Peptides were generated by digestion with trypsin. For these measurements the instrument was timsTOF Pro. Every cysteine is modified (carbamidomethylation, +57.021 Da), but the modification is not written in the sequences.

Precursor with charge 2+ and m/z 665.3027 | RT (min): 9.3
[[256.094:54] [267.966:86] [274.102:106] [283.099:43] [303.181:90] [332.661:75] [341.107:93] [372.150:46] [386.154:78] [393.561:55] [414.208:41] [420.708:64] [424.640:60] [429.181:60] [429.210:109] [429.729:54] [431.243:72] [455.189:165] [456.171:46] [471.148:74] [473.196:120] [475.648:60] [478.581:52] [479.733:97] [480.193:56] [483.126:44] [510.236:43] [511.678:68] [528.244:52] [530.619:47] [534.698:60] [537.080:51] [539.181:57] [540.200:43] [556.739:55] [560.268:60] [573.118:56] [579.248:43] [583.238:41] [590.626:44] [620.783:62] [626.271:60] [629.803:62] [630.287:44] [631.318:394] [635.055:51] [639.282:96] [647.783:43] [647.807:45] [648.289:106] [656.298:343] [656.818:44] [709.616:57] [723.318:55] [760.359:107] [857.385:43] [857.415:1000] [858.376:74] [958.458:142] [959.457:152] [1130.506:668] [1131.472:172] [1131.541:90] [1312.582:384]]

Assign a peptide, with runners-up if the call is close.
{"AQGDTPEAEQQR": "99%"}

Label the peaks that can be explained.
y_7 857.415
y_10 1130.506
y_5 631.318
parent-H2O^2 656.298
b_5-H2O 455.189
y_8 M+1 959.457
y_8 958.458
b_5 473.196
y_7^2 429.210
y_6 760.359
GDT internal 274.102
y_8^2 479.733
y_2 303.181
y_3 431.243
y_11-H2O^2 620.783
GDT-H2O internal 256.094
y_9-H2O^2 528.244
b_4 372.150
b_5-NH3 456.171
y_3-NH3 414.208

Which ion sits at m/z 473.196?
The peak at m/z 473.196 belongs to b_5, i.e. the first 5 residues (AQGDT), charge 1+.